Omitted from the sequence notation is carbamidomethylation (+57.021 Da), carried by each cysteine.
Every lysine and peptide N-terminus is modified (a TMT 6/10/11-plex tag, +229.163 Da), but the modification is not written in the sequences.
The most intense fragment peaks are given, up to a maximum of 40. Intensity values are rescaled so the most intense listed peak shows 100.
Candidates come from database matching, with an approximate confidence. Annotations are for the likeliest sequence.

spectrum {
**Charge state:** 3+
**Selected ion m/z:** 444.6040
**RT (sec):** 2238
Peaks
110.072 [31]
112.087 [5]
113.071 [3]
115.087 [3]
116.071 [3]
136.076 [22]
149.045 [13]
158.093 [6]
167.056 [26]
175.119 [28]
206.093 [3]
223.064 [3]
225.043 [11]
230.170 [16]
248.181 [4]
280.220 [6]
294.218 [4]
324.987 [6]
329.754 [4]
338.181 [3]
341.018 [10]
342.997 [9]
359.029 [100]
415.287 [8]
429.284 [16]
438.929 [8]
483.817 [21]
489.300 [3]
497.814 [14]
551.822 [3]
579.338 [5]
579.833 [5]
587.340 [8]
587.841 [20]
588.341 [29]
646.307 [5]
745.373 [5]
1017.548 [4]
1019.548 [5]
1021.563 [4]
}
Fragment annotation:
110.07 → H immonium
112.09 → R-NH3 immonium
136.08 → Y immonium
158.09 → y1-NH3
175.12 → y1
230.17 → whole tag
294.22 → b1++
338.18 → y2
429.28 → b4++
438.93 → prec-NH3+++
489.30 → b5-NH3++
497.81 → b5++
646.31 → y5
745.37 → y6
Best candidate: KVGNHYR
Chance of being right: 0.99
Modifications: only the fixed ones | Elemental formula: C54[13C]8H100N16[15N]2O14 | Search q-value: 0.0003 | From protein: Complement factor B (CFB, A0ABI7YSR0) | Residues: 176-182 | Stretches of unproven order: G3-N4

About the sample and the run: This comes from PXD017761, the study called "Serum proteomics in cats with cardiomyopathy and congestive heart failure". Source species: Felis catus. The sample: material: serum. Digested with trypsin. MS instrument: Q Exactive.